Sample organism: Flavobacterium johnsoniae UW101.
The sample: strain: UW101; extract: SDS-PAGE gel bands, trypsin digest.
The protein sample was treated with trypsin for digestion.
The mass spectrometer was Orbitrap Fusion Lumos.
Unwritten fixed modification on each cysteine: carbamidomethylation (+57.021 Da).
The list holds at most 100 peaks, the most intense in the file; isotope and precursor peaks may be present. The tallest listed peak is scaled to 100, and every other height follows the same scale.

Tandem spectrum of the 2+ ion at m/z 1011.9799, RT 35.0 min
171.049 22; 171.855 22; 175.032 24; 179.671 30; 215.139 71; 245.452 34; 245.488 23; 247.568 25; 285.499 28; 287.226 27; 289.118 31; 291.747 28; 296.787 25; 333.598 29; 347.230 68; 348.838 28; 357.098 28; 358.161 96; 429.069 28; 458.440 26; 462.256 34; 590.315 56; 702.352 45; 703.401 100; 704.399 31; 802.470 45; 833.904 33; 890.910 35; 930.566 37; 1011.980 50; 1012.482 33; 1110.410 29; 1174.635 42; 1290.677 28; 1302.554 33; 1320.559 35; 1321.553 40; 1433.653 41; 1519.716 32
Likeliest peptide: LEDFDNDEDKVIQDSLK
P(correct): 0.99
Monoisotopic mass: 2021.9429 Da | Bonds covered: 10 of 16 | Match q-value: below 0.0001 | From protein: Cytokinin riboside 5'-monophosphate phosphoribohydrolase (Fjoh_4510, A5FBB5) | Location: 3-19 | Neutral mass: 2021.945 Da | Order not fixed by the main ion series: L1-E2, F4-D5, N6-D7, E8-D9, S15-K17
Fragment ions: 347.230: y3 +SLK, 462.256: y4 +D, 590.315: y5 +Q, 703.401: y6 +I, 802.470: y7 +V, 930.566: y8 +K, 1174.635: y10 +ED, 702.352: y12++ +ND, 890.910: y15++ +DFD, 358.161: b3 +LED, 1320.559: b11, 1433.653: b12 +I, 1302.554: b11-H2O, 215.139: a2, 1011.980: prec++, 704.399: y6 isotope, 1012.482: prec++ isotope, 1321.553: b11 isotope